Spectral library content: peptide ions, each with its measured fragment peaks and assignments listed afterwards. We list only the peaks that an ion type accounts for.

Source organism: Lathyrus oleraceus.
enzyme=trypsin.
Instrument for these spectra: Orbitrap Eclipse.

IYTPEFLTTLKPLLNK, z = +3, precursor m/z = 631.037
productMz:129.102, rel_int:172, assignment:y1-H2O+
productMz:136.075, rel_int:494, assignment:Y immonium
productMz:147.113, rel_int:63, assignment:y1+
productMz:199.108, rel_int:132, assignment:internal-TP
productMz:227.103, rel_int:208, assignment:internal-PE
productMz:249.160, rel_int:774, assignment:a2+
productMz:261.156, rel_int:180, assignment:y2+
productMz:265.119, rel_int:90, assignment:internal-YT
productMz:277.155, rel_int:354, assignment:b2+
productMz:328.151, rel_int:73, assignment:internal-TPE
productMz:374.172, rel_int:227, assignment:internal-PEF
productMz:374.240, rel_int:79, assignment:y3+
productMz:378.203, rel_int:104, assignment:b3+
productMz:475.220, rel_int:90, assignment:internal-TPEF
productMz:487.256, rel_int:89, assignment:internal-PEFL
productMz:505.306, rel_int:207, assignment:y13+++
productMz:584.378, rel_int:535, assignment:y5+
productMz:588.304, rel_int:106, assignment:internal-PEFLT
productMz:625.034, rel_int:68, assignment:precursor-H2O+++
productMz:644.408, rel_int:199, assignment:y11++
productMz:708.928, rel_int:151, assignment:y12++
productMz:712.473, rel_int:208, assignment:y6+
productMz:748.450, rel_int:67, assignment:y13-H2O++
productMz:757.455, rel_int:999, assignment:y13++
productMz:798.973, rel_int:68, assignment:y14-H2O++
productMz:807.979, rel_int:629, assignment:y14++
productMz:825.557, rel_int:141, assignment:y7+
productMz:880.508, rel_int:152, assignment:y15-H2O++
productMz:889.509, rel_int:90, assignment:y15++
productMz:926.604, rel_int:244, assignment:y8+
productMz:1027.652, rel_int:546, assignment:y9+
productMz:1140.733, rel_int:248, assignment:y10+
productMz:1287.805, rel_int:186, assignment:y11+
productMz:1416.848, rel_int:71, assignment:y12+
P(correct): 99%

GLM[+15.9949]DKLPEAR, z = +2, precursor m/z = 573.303
productMz:84.080, rel_int:69, assignment:K-NH3 immonium
productMz:86.096, rel_int:86, assignment:L/I immonium
productMz:143.118, rel_int:236, assignment:a2+
productMz:171.112, rel_int:79, assignment:b2+
productMz:175.119, rel_int:120, assignment:y1+
productMz:246.156, rel_int:403, assignment:y2+
productMz:263.069, rel_int:96, assignment:internal-M[+15.9949]D
productMz:318.148, rel_int:92, assignment:b3+
productMz:391.168, rel_int:109, assignment:internal-M[+15.9949]DK
productMz:433.175, rel_int:54, assignment:b4+
productMz:456.250, rel_int:159, assignment:y8-CH4SO++
productMz:472.251, rel_int:763, assignment:y4+
productMz:488.250, rel_int:376, assignment:y8++
productMz:541.304, rel_int:999, assignment:precursor-CH4SO++
productMz:544.791, rel_int:52, assignment:y9++
productMz:564.299, rel_int:87, assignment:precursor-H2O++
productMz:585.336, rel_int:453, assignment:y5+
productMz:610.356, rel_int:150, assignment:b6-CH4SO+
productMz:674.354, rel_int:158, assignment:b6+
productMz:713.429, rel_int:269, assignment:y6+
productMz:828.456, rel_int:335, assignment:y7+
productMz:836.448, rel_int:59, assignment:b8-CH4SO+
productMz:900.445, rel_int:57, assignment:b8+
productMz:911.491, rel_int:120, assignment:y8-CH4SO+
productMz:975.489, rel_int:66, assignment:y8+
P(correct): 99%

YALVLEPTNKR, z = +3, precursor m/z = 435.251
productMz:136.076, rel_int:995, assignment:Y immonium
productMz:157.133, rel_int:144, assignment:internal-AL-CO
productMz:175.119, rel_int:196, assignment:y1+
productMz:185.129, rel_int:87, assignment:internal-AL
productMz:185.165, rel_int:439, assignment:internal-LV-CO
productMz:207.113, rel_int:682, assignment:a2+
productMz:213.160, rel_int:218, assignment:internal-LV
productMz:215.139, rel_int:101, assignment:internal-LE-CO
productMz:235.108, rel_int:284, assignment:b2+
productMz:243.135, rel_int:85, assignment:internal-LE
productMz:284.197, rel_int:77, assignment:internal-ALV
productMz:308.183, rel_int:242, assignment:y5++
productMz:348.193, rel_int:59, assignment:b3+
productMz:363.699, rel_int:108, assignment:y6-H2O++
productMz:429.246, rel_int:64, assignment:y7++
productMz:478.781, rel_int:61, assignment:y8++
productMz:518.306, rel_int:94, assignment:y4+
productMz:597.345, rel_int:44, assignment:y5-H2O+
productMz:598.331, rel_int:58, assignment:y5-NH3+
productMz:615.358, rel_int:999, assignment:y5+
productMz:726.388, rel_int:57, assignment:y6-H2O+
productMz:744.400, rel_int:348, assignment:y6+
productMz:857.485, rel_int:465, assignment:y7+
productMz:956.552, rel_int:88, assignment:y8+
P(correct): 99%

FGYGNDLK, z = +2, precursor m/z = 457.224
productMz:84.080, rel_int:69, assignment:K-NH3 immonium
productMz:86.096, rel_int:128, assignment:L/I immonium
productMz:120.081, rel_int:999, assignment:F immonium
productMz:129.102, rel_int:116, assignment:y1-H2O+
productMz:130.086, rel_int:58, assignment:y1-NH3+
productMz:136.075, rel_int:276, assignment:Y immonium
productMz:147.113, rel_int:86, assignment:y1+
productMz:177.102, rel_int:96, assignment:a2+
productMz:205.097, rel_int:70, assignment:b2+
productMz:260.197, rel_int:127, assignment:y2+
productMz:287.099, rel_int:70, assignment:internal-GND
productMz:375.225, rel_int:38, assignment:y3+
productMz:450.163, rel_int:53, assignment:internal-YGND
productMz:489.269, rel_int:26, assignment:y4+
productMz:546.290, rel_int:181, assignment:y5+
productMz:709.355, rel_int:147, assignment:y6+
productMz:766.376, rel_int:284, assignment:y7+
P(correct): 99%